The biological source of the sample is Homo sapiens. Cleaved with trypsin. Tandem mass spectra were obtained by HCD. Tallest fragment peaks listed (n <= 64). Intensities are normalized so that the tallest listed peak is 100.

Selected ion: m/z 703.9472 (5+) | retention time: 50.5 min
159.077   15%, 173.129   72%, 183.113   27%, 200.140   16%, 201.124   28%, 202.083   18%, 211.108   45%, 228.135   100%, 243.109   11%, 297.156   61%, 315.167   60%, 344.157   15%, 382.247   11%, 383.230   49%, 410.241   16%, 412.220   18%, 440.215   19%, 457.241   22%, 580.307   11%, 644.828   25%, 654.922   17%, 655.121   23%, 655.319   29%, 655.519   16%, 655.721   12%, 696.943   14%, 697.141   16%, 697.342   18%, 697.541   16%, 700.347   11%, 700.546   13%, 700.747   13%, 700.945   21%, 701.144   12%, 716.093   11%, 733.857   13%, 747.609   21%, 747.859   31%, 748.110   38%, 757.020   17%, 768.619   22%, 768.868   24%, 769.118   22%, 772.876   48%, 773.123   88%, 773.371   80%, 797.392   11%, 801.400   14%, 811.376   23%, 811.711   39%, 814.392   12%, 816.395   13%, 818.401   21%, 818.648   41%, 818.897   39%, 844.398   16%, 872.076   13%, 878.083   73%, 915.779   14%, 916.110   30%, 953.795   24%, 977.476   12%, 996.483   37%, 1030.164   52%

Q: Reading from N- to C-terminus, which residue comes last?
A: Arginine, R.

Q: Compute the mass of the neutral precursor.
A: Take the m/z, subtract 1.00728, multiply what remains by 5, and you get 3514.700 Da.

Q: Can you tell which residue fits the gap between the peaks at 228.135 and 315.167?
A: With a residue mass of 87.032, serine (S) matches the gap of 87.032.

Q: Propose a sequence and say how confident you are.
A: INSLTGANITVYHTFHDEVDEYRRHWWR, confident, 99%

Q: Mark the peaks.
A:
m/z 580.31: y7(2+)
m/z 644.83: y8(2+)
m/z 816.40: y11(2+)
m/z 757.02: y16(3+)
m/z 811.38: y17(3+)
m/z 844.40: y18(3+)
m/z 878.08: y19(3+)
m/z 915.78: y20(3+)
m/z 953.80: y21(3+)
m/z 977.48: y22(3+)
m/z 996.48: y23(3+)
m/z 1030.16: y24(3+)
m/z 228.14: b2
m/z 315.17: b3
m/z 211.11: b2-NH3
m/z 297.16: b3-H2O
m/z 410.24: b4-H2O
m/z 200.14: a2
m/z 700.35: parent-H2O(5+)
m/z 700.55: parent-NH3(5+)
m/z 243.11: int. GAN
m/z 344.16: int. TGAN
m/z 700.75: parent-NH3(5+)+i
m/z 700.95: parent-NH3(5+)+2i
m/z 701.14: parent-NH3(5+)+3i
m/z 811.71: y17(3+)+i
m/z 916.11: y20(3+)+i

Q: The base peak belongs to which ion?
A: For m/z 228.135, the assignment is b2: the first 2 residues (IN), charge 1+.

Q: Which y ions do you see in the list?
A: y7, y8, y11, y16, y17, y18, y19, y20, y21, y22, y23 and y24.